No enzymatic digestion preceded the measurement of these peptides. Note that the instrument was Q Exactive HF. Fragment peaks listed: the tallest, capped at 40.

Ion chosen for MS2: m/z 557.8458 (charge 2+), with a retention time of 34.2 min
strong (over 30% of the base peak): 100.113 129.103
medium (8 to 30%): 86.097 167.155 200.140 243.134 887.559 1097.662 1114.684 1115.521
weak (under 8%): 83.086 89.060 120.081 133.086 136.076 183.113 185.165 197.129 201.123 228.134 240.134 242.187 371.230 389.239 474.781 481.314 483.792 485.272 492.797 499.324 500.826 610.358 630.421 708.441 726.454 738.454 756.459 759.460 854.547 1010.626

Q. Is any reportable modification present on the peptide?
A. No reportable modification.

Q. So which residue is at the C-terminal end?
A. That is leucine or isoleucine (L/I).

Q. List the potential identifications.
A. NLKEKIKEL
Estimated confidence: confident

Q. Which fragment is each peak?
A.
* 86.097 = L/I immonium
* 200.140 = a2
* 228.134 = b2
* 243.134 = y2-H2O
* 371.230 = y3-H2O
* 389.239 = y3
* 483.792 = b8-NH3^2
* 485.272 = b4
* 499.324 = LKEK internal
* 500.826 = y8^2
* 630.421 = y5
* 708.441 = b6-H2O
* 726.454 = b6
* 759.460 = y6
* 854.547 = b7
* 887.559 = y7
* 1114.684 = precursor